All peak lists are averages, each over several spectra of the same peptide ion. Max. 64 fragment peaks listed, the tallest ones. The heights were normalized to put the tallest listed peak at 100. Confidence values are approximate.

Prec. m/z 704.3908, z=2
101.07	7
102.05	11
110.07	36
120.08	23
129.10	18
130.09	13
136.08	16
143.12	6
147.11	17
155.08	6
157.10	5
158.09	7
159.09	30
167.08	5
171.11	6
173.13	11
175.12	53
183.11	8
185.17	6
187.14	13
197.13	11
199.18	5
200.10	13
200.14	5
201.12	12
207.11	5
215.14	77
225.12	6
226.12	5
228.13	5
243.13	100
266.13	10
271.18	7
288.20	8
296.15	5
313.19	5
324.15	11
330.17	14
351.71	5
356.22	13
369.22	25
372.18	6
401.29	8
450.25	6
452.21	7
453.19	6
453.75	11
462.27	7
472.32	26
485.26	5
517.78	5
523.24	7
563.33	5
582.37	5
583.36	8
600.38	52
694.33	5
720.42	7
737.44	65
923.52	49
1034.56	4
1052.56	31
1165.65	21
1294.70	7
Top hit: LELEWHQALLR (very high, 99%)
PTMs: none; Molecular formula: C65H102N18O17; Theoretical neutral mass: 1406.7670 Da; Protein match: Aspartate--ammonia ligase (asnA, P00963); Position in protein: 274-284
Peak annotations: 175.12 y1 +R | 288.20 y2 +L | 401.29 y3 +L | 472.32 y4 +A | 600.38 y5 +Q | 737.44 y6 +H | 369.22 y6^2+ | 923.52 y7 +W | 462.27 y7^2+ | 1052.56 y8 +E | 1165.65 y9 +L | 1294.70 y10 +E | 243.13 b2 +LE | 356.22 b3 +L | 485.26 b4 +E | 158.09 y1-NH3 | 271.18 y2-NH3 | 583.36 y5-NH3 | 720.42 y6-NH3 | 453.75 y7-NH3^2+ | 1034.56 y8-H2O | 517.78 y8-H2O^2+ | 225.12 b2-H2O | 215.14 a2 | 200.10 internal QA | 266.13 internal HQ | 296.15 internal WH-CO | 313.19 internal QAL | 324.15 internal WH | 372.18 internal ELE | 450.25 internal HQAL | 452.21 internal WHQ | 453.19 internal EWH | 523.24 internal WHQA | 101.07 imm. Q | 102.05 imm. E | 110.07 imm. H | 159.09 imm. W

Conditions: Sample organism: Escherichia coli. The method of fragmentation was HCD.